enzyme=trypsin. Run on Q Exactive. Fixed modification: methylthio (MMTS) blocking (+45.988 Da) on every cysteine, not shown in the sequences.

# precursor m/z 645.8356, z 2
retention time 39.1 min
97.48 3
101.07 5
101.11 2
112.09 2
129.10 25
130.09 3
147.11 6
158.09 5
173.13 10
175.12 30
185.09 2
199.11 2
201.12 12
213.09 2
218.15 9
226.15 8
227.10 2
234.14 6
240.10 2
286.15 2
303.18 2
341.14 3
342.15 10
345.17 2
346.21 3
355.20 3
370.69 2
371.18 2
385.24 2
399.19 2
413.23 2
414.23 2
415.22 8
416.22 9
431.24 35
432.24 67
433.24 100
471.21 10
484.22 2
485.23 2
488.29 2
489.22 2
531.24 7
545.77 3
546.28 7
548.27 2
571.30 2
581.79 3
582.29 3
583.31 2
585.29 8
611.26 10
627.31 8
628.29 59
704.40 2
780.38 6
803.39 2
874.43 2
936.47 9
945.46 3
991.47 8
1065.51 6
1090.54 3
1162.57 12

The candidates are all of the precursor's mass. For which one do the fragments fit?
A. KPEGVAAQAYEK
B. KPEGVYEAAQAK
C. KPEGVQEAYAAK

The answer is B, KPEGVYEAAQAK. Matched b and y ions by option: 8 for A, 14 for B and 9 for C.

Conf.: almost certain, 99%
Assignments:
129.10 → y1-18
1162.57 → y11
201.12 → y2-17
218.15 → y2
936.47 → y9
226.15 → b2
1065.51 → y10
780.38 → y7
147.11 → y1
101.07 → imm(Q)
346.21 → y3
945.46 → b9
582.29 → y11^2+i
355.20 → b3
130.09 → y1-17
581.79 → y11^2
803.39 → b7
101.11 → a1
874.43 → b8
488.29 → y5